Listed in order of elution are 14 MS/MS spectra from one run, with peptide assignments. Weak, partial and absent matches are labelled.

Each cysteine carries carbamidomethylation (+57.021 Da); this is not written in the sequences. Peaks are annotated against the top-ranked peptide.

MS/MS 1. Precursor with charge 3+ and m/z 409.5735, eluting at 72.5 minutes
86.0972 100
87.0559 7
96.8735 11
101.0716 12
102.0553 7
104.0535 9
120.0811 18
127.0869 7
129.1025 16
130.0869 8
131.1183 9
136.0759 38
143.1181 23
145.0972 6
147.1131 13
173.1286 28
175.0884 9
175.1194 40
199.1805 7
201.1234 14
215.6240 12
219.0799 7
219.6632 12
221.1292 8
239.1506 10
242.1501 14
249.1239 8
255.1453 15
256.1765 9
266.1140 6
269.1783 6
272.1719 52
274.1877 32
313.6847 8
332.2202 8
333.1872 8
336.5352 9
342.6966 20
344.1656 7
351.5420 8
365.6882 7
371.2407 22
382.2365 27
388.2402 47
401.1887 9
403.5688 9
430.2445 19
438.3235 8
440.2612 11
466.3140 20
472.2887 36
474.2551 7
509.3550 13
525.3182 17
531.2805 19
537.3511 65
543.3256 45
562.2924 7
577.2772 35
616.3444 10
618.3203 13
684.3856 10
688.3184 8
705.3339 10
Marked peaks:
* 175.1194 = y(1) +R
* 272.1719 = y(2) +P
* 371.2407 = y(3) +V
* 472.2887 = y(4) +T
* 543.3256 = y(5) +A
* 256.1765 = b(2) +VR
* 466.3140 = b(4) +PI
* 537.3511 = b(5) +A
* 269.1783 = b(5)^2
* 684.3856 = b(6) +M(ox)
* 342.6966 = b(6)^2
* 255.1453 = y(2)-17
* 525.3182 = y(5)-18
* 239.1506 = b(2)-17
* 120.0811 = b(2)-17^2
* 509.3550 = a(5)
* 388.2402 = precursor-64^3
* 403.5688 = precursor-18^3
* 173.1286 = int TV-28
* 201.1234 = int TV
* 219.0799 = int AM(ox)
* 86.0972 = immonium L/I
* 104.0535 = immonium M
Proposed peptide: VRPIAM(ox)ATVPR
Estimated confidence: firm, 99%
Also possible: none found
Calculated mass: 1225.6965 Da; Precursor neutral mass: 1225.699 Da

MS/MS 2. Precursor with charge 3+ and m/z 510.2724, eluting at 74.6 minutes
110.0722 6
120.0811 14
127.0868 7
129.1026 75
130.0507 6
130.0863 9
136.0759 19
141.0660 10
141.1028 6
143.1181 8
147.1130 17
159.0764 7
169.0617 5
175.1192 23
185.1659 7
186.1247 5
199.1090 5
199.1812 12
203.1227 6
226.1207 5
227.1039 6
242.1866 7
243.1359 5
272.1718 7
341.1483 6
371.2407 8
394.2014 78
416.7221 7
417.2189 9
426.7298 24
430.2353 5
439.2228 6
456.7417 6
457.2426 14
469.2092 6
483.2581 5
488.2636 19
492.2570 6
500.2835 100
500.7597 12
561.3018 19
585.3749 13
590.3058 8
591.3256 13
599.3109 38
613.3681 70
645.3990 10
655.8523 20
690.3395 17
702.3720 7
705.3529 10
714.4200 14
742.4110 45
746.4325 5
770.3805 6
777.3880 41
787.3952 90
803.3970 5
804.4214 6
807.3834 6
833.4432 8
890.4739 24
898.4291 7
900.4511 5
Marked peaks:
* 147.1130 = y(1) +K
* 561.3018 = y(5)
* 690.3395 = y(6) +E
* 787.3952 = y(7) +P
* 394.2014 = y(7)^2
* 371.2407 = b(3) +RTL
* 186.1247 = b(3)^2
* 500.2835 = b(4) +E
* 613.3681 = b(5) +I
* 742.4110 = b(6) +E
* 129.1026 = y(1)-18
* 130.0863 = y(1)-17
* 898.4291 = y(8)-18
* 483.2581 = b(4)-17
* 585.3749 = a(5)
* 714.4200 = a(6)
* 199.1090 = int EP-28
* 227.1039 = int EP
* 243.1359 = int LE
* 341.1483 = int PEN
Proposed peptide: RTLEIEPENQTAK
Estimated confidence: firm, 99%
Also possible: none found
Calculated mass: 1527.7893 Da; Precursor neutral mass: 1527.795 Da

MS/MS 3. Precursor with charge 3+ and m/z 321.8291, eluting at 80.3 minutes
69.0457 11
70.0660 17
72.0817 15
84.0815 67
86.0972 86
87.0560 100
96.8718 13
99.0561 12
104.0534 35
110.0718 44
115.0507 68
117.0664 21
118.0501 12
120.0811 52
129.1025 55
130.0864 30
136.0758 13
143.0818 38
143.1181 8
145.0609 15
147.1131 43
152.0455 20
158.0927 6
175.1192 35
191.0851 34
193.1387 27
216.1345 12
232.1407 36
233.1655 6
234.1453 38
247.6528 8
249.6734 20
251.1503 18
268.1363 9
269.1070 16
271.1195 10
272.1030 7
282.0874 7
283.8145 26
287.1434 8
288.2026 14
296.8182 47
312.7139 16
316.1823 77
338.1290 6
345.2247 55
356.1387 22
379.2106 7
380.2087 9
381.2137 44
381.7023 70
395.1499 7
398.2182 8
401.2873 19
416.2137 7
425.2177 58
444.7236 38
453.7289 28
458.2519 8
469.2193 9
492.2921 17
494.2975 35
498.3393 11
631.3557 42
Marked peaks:
* 147.1131 = y(1) +K
* 234.1453 = y(2) +S
* 381.2137 = y(3) +F
* 494.2975 = y(4) +L
* 247.6528 = y(4)^2
* 631.3557 = y(5) +H
* 316.1823 = y(5)^2
* 381.7023 = y(6)^2 +M
* 425.2177 = y(7)^2 +S
* 283.8145 = y(7)^3
* 453.7289 = y(8)^2 +G
* 115.0507 = b(2) +GG
* 129.1025 = y(1)-18
* 130.0864 = y(1)-17
* 216.1345 = y(2)-18
* 416.2137 = y(7)-18^2
* 444.7236 = y(8)-18^2
* 87.0560 = a(2)
* 117.0664 = int GS-28
* 145.0609 = int GS
* 251.1503 = int HL
* 269.1070 = int MH
* 338.1290 = int SMH-18
* 356.1387 = int SMH
* 398.2182 = int HLF
* 84.0815 = immonium K-17
* 86.0972 = immonium L/I
* 104.0534 = immonium M
* 110.0718 = immonium H
* 120.0811 = immonium F
Proposed peptide: GGSMHLFSK
Estimated confidence: firm, 99%
Also possible: none found
Calculated mass: 962.4644 Da; Precursor neutral mass: 962.465 Da

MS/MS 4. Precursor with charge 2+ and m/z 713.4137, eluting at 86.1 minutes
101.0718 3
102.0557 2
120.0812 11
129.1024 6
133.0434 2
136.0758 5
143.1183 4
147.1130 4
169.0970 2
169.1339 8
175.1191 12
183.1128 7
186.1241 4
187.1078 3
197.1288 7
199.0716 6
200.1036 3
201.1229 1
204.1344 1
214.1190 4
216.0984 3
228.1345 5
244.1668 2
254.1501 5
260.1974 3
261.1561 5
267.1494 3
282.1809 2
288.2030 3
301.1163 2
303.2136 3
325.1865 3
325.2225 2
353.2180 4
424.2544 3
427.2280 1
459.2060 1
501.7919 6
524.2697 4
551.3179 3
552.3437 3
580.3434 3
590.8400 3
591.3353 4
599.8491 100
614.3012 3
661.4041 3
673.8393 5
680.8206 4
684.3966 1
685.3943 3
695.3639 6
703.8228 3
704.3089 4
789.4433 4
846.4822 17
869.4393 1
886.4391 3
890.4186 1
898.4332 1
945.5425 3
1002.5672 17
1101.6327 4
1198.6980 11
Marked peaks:
* 175.1191 = y(1) +R
* 303.2136 = y(2) +K
* 661.4041 = y(6)
* 789.4433 = y(7) +Q
* 846.4822 = y(8) +G
* 945.5425 = y(9) +V
* 1002.5672 = y(10) +G
* 501.7919 = y(10)^2
* 1101.6327 = y(11) +V
* 551.3179 = y(11)^2
* 1198.6980 = y(12) +P
* 599.8491 = y(12)^2
* 228.1345 = b(3) +GGI
* 325.1865 = b(4) +P
* 424.2544 = b(5) +V
* 580.3434 = b(7) +GV
* 590.8400 = y(12)-18^2
* 591.3353 = y(12)-17^2
* 169.1339 = int PV-28
* 183.1128 = int TV-18
* 197.1288 = int PV
* 201.1229 = int TV
* 214.1190 = int GVG
* 254.1501 = int PVG
* 353.2180 = int PVGV
* 101.0718 = immonium Q
Proposed peptide: GGIPVGVGQGTTVKR
Estimated confidence: firm, 99%
Also possible: none found
Calculated mass: 1424.8100 Da; Precursor neutral mass: 1424.813 Da

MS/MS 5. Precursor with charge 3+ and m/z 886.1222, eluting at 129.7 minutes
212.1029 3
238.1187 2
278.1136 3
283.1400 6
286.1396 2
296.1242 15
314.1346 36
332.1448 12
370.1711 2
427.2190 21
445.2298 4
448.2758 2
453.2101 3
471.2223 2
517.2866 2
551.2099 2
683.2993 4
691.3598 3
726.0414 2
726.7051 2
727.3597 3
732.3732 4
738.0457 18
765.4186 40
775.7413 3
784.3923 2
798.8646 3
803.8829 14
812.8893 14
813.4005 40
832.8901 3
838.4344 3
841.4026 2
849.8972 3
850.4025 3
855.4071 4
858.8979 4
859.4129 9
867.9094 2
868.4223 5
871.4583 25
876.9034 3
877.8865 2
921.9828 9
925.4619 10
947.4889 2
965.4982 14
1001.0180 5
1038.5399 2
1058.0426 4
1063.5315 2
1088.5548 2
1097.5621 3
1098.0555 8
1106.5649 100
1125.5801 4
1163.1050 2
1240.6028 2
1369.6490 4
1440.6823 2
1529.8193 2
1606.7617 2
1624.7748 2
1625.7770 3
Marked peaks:
* 517.2866 = y(10)^2
* 1529.8193 = y(15)
* 765.4186 = y(15)^2
* 871.4583 = y(17)^2 +PD
* 921.9828 = y(18)^2 +T
* 965.4982 = y(19)^2 +S
* 1001.0180 = y(20)^2 +A
* 1058.0426 = y(21)^2 +N
* 1106.5649 = y(22)^2 +P
* 1163.1050 = y(23)^2 +L
* 775.7413 = y(23)^3
* 838.4344 = y(25)^3 +ST
* 332.1448 = b(3) +(ac)-TST
* 445.2298 = b(4) +L
* 727.3597 = b(7) +PNA
* 1097.5621 = y(22)-18^2
* 1098.0555 = y(22)-17^2
* 314.1346 = b(3)-18
* 427.2190 = b(4)-18
* 1606.7617 = b(16)-17
* 212.1029 = int PN
* 283.1400 = int PNA
* 286.1396 = int STP
* 370.1711 = int PNAS
* 471.2223 = int PNAST
Proposed peptide: (ac)-TSTLPNASTPDPASLQPSVRPGAHGR
Estimated confidence: good, 90%
Also possible: none found
Calculated mass: 2655.3365 Da; Precursor neutral mass: 2655.345 Da

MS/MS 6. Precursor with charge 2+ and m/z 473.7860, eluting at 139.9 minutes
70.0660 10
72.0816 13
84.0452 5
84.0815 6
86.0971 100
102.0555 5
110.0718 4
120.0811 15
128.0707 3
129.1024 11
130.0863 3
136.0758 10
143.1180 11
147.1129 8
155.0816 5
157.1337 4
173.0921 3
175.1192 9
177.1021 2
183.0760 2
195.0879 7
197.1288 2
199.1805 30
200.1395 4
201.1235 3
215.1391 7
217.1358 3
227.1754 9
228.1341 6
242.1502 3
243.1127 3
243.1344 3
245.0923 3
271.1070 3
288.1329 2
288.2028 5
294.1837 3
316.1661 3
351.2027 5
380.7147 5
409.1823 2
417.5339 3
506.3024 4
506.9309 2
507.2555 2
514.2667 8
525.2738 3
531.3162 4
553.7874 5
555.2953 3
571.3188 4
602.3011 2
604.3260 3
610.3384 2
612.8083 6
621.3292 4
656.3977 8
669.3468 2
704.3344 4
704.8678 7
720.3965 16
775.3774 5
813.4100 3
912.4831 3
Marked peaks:
* 147.1129 = y(1) +K
* 506.3024 = y(4) +LM(ox)V
* 621.3292 = y(5) +D
* 720.3965 = y(6) +V
* 227.1754 = b(2) +LI
* 129.1024 = y(1)-18
* 130.0863 = y(1)-17
* 656.3977 = y(6)-64
* 199.1805 = a(2)
* 72.0816 = immonium V
* 84.0815 = immonium K-17
* 86.0971 = immonium L/I
Proposed peptide: LIVDLM(ox)VK
Estimated confidence: firm, 99%
Also possible: none found
Calculated mass: 945.5569 Da; Precursor neutral mass: 945.557 Da

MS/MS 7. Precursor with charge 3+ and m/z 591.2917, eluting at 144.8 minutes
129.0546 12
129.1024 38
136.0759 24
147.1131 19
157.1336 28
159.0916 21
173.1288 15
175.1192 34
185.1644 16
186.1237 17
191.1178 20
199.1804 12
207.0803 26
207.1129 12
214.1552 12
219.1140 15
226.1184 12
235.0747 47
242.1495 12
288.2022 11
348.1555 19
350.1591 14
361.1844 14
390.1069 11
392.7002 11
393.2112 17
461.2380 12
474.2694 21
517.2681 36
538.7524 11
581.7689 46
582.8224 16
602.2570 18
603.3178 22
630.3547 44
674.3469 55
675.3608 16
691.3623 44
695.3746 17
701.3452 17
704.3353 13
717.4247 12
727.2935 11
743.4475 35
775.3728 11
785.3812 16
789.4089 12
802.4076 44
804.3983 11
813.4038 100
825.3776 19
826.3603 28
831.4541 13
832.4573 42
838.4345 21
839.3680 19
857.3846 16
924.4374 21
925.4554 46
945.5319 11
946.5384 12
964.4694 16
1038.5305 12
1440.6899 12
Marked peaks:
* 175.1192 = y(1) +R
* 361.1844 = y(3) +AD
* 474.2694 = y(4) +L
* 603.3178 = y(5) +E
* 674.3469 = y(6) +A
* 802.4076 = y(7) +Q
* 602.2570 = b(5)
* 857.3846 = b(8) +PAS
* 785.3812 = y(7)-17
* 392.7002 = y(7)-18^2
* 839.3680 = b(8)-18
* 185.1644 = a(2)
* 390.1069 = int CND
Proposed peptide: LVCNDPASIQAELADR
Estimated confidence: firm, 99%
Also possible: none found
Calculated mass: 1770.8570 Da; Precursor neutral mass: 1770.853 Da

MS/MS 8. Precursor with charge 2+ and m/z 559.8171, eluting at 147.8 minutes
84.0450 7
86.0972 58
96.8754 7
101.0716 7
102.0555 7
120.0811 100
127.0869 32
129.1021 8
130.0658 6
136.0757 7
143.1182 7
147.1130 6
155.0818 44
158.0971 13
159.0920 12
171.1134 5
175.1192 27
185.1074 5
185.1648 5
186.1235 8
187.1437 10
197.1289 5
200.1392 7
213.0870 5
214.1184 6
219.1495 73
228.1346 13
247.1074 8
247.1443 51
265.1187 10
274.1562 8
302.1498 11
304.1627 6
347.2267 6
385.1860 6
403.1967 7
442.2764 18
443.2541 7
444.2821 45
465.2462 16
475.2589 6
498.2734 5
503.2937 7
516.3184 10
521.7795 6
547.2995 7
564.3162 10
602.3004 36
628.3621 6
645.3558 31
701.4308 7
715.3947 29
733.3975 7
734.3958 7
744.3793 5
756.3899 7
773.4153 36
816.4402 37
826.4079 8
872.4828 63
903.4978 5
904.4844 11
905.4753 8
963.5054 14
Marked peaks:
* 175.1192 = y(1) +R
* 304.1627 = y(2) +E
* 516.3184 = y(4) +LV
* 645.3558 = y(5) +E
* 773.4153 = y(6) +Q
* 872.4828 = y(7) +V
* 247.1443 = b(2) +FV
* 756.3899 = y(6)-17
* 219.1495 = a(2)
* 200.1392 = int VQ-28
* 228.1346 = int VQ
* 84.0450 = immonium E-18
* 86.0972 = immonium L/I
* 101.0716 = immonium Q
* 102.0555 = immonium E
* 120.0811 = immonium F
Proposed peptide: FVVQELVER
Estimated confidence: firm, 99%
Also possible: none found
Calculated mass: 1117.6132 Da; Precursor neutral mass: 1117.620 Da

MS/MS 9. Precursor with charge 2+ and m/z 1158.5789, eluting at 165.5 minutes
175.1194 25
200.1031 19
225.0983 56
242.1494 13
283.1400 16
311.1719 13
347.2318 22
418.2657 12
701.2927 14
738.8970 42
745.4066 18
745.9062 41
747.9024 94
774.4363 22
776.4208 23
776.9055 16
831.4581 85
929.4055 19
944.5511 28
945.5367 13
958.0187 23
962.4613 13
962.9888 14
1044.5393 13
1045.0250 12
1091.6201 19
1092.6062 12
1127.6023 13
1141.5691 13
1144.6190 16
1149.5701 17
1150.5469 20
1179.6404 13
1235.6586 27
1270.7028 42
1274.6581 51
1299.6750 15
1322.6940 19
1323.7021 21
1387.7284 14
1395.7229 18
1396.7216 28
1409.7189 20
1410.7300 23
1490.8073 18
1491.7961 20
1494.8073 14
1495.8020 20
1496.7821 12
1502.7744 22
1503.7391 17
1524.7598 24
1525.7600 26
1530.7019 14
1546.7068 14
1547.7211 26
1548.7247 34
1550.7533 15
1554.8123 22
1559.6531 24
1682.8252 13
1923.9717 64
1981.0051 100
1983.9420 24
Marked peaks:
* 175.1194 = y(1) +R
* 1274.6581 = y(11)
* 1387.7284 = y(12) +I
* 1502.7744 = y(13) +D
* 1044.5393 = y(18)^2
* 701.2927 = b(6)
* 929.4055 = b(8) +ID
* 1149.5701 = precursor-18^2
Proposed peptide: IDEEVDIDIPEKDLEVTTSR
Estimated confidence: good, 90%
Also possible: none found
Calculated mass: 2315.1380 Da; Precursor neutral mass: 2315.143 Da

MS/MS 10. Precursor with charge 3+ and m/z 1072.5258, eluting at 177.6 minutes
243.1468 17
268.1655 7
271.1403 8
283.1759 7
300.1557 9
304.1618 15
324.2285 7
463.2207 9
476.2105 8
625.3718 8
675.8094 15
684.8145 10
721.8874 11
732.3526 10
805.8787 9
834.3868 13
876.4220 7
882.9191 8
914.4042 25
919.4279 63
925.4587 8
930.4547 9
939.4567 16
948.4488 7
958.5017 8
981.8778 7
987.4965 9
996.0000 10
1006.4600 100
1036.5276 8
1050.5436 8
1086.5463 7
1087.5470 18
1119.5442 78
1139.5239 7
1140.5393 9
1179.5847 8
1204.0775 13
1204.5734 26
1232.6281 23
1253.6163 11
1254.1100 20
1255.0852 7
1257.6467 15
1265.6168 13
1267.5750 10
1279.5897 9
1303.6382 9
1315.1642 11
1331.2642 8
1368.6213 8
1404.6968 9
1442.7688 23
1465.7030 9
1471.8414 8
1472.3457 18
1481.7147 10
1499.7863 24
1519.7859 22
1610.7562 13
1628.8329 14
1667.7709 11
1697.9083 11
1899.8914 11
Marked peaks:
* 304.1618 = y(2) +ER
* 476.2105 = y(4) +GD
* 919.4279 = y(8)
* 1006.4600 = y(9) +S
* 1119.5442 = y(10) +I
* 1232.6281 = y(11) +L
* 1442.7688 = y(13) +PL
* 721.8874 = y(13)^2
* 1499.7863 = y(14) +G
* 1628.8329 = y(15) +E
* 268.1655 = int GPL
* 300.1557 = int IEG
* 324.2285 = int PLL
Proposed peptide: (ac)-MQVEQM(ox)QSPQGATIEGPLLISPQAFGDER
Estimated confidence: fair, 70%
Also possible: (ac)-M(ox)QVEQMQSPQGATIEGPLLISPQAFGDER [speculative, 20%]
Precursor neutral mass: 3214.556 Da

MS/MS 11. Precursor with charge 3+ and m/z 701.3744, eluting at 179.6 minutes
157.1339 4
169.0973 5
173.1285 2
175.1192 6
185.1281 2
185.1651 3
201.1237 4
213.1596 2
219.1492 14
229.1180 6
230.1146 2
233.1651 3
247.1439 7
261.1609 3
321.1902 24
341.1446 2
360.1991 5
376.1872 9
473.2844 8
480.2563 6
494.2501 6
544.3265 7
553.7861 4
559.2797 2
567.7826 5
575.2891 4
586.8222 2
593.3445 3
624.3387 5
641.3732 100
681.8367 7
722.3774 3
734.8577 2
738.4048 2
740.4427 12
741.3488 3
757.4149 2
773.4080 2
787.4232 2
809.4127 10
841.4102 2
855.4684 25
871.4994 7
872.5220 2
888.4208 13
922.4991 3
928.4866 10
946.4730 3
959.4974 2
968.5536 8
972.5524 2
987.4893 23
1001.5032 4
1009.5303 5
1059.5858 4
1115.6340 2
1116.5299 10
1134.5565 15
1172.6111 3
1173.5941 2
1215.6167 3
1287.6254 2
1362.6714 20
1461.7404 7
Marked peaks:
* 175.1192 = y(1) +R
* 360.1991 = y(3) +GQ
* 473.2844 = y(4) +L
* 641.3732 = y(6) +PA
* 321.1902 = y(6)^2
* 740.4427 = y(7) +V
* 855.4684 = y(8) +D
* 968.5536 = y(9) +L
* 928.4866 = y(17)^2
* 247.1439 = b(2) +FV
* 575.2891 = b(5) +DGR
* 888.4208 = b(8) +PSE
* 987.4893 = b(9) +V
* 494.2501 = b(9)^2
* 1134.5565 = b(10) +F
* 567.7826 = b(10)^2
* 1362.6714 = b(12) +LD
* 681.8367 = b(12)^2
* 1461.7404 = b(13) +V
* 219.1492 = a(2)
* 959.4974 = a(9)
* 157.1339 = int AL-28
* 169.0973 = int PA
* 185.1281 = int AL
* 201.1237 = int EV-28
* 229.1180 = int EV
* 233.1651 = int FL-28
* 261.1609 = int FL
* 376.1872 = int EVF
Proposed peptide: FVDGRPSEVFLDVPALGQR
Estimated confidence: firm, 99%
Also possible: none found
Calculated mass: 2101.0956 Da; Precursor neutral mass: 2101.101 Da

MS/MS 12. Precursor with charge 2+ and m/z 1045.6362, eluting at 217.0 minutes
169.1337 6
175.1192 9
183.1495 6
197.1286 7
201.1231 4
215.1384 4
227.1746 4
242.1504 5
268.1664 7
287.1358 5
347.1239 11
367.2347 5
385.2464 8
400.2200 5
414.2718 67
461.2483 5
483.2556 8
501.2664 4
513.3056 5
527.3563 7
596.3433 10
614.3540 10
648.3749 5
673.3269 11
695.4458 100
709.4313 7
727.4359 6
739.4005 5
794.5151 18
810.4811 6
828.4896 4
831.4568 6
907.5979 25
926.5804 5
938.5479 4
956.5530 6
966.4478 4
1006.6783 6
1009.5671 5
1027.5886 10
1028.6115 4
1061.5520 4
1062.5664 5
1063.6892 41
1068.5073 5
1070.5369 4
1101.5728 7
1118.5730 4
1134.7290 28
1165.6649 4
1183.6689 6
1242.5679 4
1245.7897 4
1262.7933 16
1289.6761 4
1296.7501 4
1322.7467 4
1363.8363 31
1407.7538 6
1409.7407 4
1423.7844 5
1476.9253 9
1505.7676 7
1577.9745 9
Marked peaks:
* 414.2718 = y(4)
* 527.3563 = y(5) +L
* 695.4458 = y(7) +PA
* 794.5151 = y(8) +V
* 907.5979 = y(9) +L
* 1006.6783 = y(10) +V
* 1063.6892 = y(11) +G
* 1134.7290 = y(12) +A
* 1262.7933 = y(13) +Q
* 1363.8363 = y(14) +T
* 1476.9253 = y(15) +L
* 1577.9745 = y(16) +T
* 227.1746 = b(2) +LL
* 385.2464 = b(4) +SA
* 513.3056 = b(5) +Q
* 614.3540 = b(6) +T
* 727.4359 = b(7) +L
* 828.4896 = b(8) +T
* 956.5530 = b(9) +Q
* 1027.5886 = b(10) +A
* 1183.6689 = b(12) +GV
* 1296.7501 = b(13) +L
* 367.2347 = b(4)-18
* 596.3433 = b(6)-18
* 709.4313 = b(7)-18
* 810.4811 = b(8)-18
* 938.5479 = b(9)-18
* 1009.5671 = b(10)-18
* 1165.6649 = b(12)-18
* 169.1337 = int VP-28
* 197.1286 = int VP
* 201.1231 = int LS
* 215.1384 = int TL
* 268.1664 = int VPA
* 287.1358 = int SAQ
* 400.2200 = int LSAQ
Proposed peptide: LLSAQTLTQAGVLVPALPGIK
Estimated confidence: firm, 99%
Also possible: none found
Calculated mass: 2089.2511 Da; Precursor neutral mass: 2089.258 Da

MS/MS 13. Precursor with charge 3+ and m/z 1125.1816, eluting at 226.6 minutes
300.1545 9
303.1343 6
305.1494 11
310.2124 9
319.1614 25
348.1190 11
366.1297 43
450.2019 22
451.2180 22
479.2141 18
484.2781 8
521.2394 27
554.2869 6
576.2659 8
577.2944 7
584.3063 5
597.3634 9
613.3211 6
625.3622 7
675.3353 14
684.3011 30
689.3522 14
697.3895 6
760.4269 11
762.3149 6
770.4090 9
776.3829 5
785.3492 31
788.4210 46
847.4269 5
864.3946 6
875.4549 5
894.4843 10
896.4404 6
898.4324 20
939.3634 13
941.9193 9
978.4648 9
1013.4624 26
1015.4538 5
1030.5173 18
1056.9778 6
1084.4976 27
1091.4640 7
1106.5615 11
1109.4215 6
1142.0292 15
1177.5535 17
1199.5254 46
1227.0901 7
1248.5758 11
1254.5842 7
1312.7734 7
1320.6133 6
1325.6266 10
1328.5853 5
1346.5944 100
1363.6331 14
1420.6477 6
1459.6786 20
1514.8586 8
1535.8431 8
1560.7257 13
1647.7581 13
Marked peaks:
* 319.1614 = y(3) +GDK
* 450.2019 = y(4) +M
* 521.2394 = y(5) +A
* 684.3011 = y(6) +Y
* 785.3492 = y(7) +T
* 898.4324 = y(8) +L
* 1013.4624 = y(9) +D
* 1084.4976 = y(10) +A
* 1199.5254 = y(11) +D
* 1346.5944 = y(12) +F
* 1459.6786 = y(13) +I
* 1560.7257 = y(14) +T
* 1647.7581 = y(15) +S
* 366.1297 = b(3) +YSD
* 479.2141 = b(4) +L
* 576.2659 = b(5) +P
* 689.3522 = b(6) +L
* 788.4210 = b(7) +V
* 875.4549 = b(8) +S
* 1254.5842 = b(11) +TDY
* 1325.6266 = b(12) +A
* 1328.5853 = y(12)-18
* 348.1190 = b(3)-18
* 770.4090 = b(7)-18
* 451.2180 = a(4)
* 760.4269 = a(7)
* 300.1545 = int ADL
* 310.2124 = int PLV
* 613.3211 = int PLVSTD
Proposed peptide: YSDLPLVSTDYAGTNESTIFDADLTYAMGDK
Estimated confidence: firm, 99%
Also possible: none found
Calculated mass: 3372.5231 Da; Precursor neutral mass: 3372.523 Da

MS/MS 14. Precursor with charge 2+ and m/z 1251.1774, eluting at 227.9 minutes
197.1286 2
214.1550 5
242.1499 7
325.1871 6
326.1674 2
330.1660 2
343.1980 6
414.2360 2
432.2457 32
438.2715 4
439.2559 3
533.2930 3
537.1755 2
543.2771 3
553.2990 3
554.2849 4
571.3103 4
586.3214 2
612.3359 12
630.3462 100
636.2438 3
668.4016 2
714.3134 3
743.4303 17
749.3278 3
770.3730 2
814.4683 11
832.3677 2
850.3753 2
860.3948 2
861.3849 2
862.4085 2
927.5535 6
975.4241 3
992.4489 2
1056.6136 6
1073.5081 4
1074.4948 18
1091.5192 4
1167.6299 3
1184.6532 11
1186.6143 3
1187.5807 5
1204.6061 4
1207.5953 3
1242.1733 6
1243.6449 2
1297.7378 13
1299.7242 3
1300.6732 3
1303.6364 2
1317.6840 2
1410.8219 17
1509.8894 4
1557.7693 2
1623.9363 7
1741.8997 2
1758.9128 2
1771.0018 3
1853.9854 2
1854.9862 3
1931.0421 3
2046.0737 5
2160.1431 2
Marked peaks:
* 432.2457 = y(4)
* 533.2930 = y(5) +T
* 630.3462 = y(6) +P
* 743.4303 = y(7) +I
* 814.4683 = y(8) +A
* 927.5535 = y(9) +L
* 1184.6532 = y(11) +QE
* 1297.7378 = y(12) +L
* 1410.8219 = y(13) +L
* 1509.8894 = y(14) +V
* 1623.9363 = y(15) +N
* 1771.0018 = y(16) +F
* 1931.0421 = y(17) +C
* 2046.0737 = y(18) +D
* 242.1499 = b(2) +QL
* 343.1980 = b(3) +T
* 571.3103 = b(5) +ID
* 992.4489 = b(8) +CFN
* 1091.5192 = b(9) +V
* 1204.6061 = b(10) +L
* 1317.6840 = b(11) +L
* 1758.9128 = b(15)
* 414.2360 = y(4)-18
* 612.3359 = y(6)-18
* 1167.6299 = y(11)-17
* 325.1871 = b(3)-18
* 326.1674 = b(3)-17
* 438.2715 = b(4)-18
* 439.2559 = b(4)-17
* 553.2990 = b(5)-18
* 554.2849 = b(5)-17
* 714.3134 = b(6)-17
* 860.3948 = b(7)-18
* 861.3849 = b(7)-17
* 975.4241 = b(8)-17
* 1073.5081 = b(9)-18
* 1074.4948 = b(9)-17
* 1187.5807 = b(10)-17
* 1300.6732 = b(11)-17
* 1557.7693 = b(13)-17
* 1741.8997 = b(15)-17
* 1853.9854 = b(16)-18
* 214.1550 = a(2)
* 1242.1733 = precursor-18^2
* 330.1660 = int TID
* 537.1755 = int DCFN
* 1854.9862 = b(16)-18 13C
Proposed peptide: QLTIDCFNVLLQELAIPTPSTK
Estimated confidence: firm, 99%
Also possible: none found
Calculated mass: 2500.3247 Da; Precursor neutral mass: 2500.340 Da

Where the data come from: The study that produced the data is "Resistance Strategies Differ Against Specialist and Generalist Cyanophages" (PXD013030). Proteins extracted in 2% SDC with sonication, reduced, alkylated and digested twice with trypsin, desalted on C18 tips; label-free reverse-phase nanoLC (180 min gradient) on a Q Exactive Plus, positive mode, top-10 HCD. Recorded for this sample: organism: Synechococcus; treatment: cyanophage infection. Digestion: trypsin. Fragmentation method: HCD.